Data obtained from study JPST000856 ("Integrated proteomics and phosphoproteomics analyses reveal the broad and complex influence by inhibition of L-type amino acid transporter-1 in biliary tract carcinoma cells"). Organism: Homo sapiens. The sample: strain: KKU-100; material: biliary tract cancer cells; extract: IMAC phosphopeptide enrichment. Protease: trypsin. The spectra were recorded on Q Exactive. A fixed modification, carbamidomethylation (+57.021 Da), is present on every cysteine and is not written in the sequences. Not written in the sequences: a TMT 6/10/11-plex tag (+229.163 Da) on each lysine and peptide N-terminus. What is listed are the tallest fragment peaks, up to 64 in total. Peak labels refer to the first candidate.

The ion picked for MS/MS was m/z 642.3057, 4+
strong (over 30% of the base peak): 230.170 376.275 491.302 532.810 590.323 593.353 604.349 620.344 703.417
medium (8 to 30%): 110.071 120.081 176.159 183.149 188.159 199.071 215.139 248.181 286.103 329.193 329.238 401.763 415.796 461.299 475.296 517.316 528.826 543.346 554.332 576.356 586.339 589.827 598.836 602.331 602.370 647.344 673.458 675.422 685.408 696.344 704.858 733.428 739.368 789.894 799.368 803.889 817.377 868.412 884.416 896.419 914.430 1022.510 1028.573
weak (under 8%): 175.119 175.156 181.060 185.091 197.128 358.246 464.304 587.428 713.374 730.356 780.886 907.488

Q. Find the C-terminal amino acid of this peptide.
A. Lysine (K)

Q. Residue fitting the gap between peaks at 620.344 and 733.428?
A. The gap is 113.084, which matches leucine or isoleucine (L/I), residue mass 113.084.

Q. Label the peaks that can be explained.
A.
m/z 376.275: y1 +K
m/z 491.302: y2 +D
m/z 620.344: y3 +E
m/z 733.428: y4 +L
m/z 587.428: b1 +K
m/z 358.246: b2^2 +Q
m/z 401.763: b3^2 +S
m/z 475.296: b4^2 +F
m/z 532.810: b5^2 +D
m/z 590.323: b6^2 +D
m/z 647.344: b7^2 +N
m/z 704.858: b8^2 +D
m/z 602.331: y3-18
m/z 696.344: b8-17^2
m/z 739.368: b9-98^2
m/z 803.889: b10-98^2
m/z 868.412: b11-98^2
m/z 120.081: Imm-F
m/z 230.170: whole tag

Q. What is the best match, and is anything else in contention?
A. KQSFDDNDS(ph)EELEDK
Confidence in the match: 90%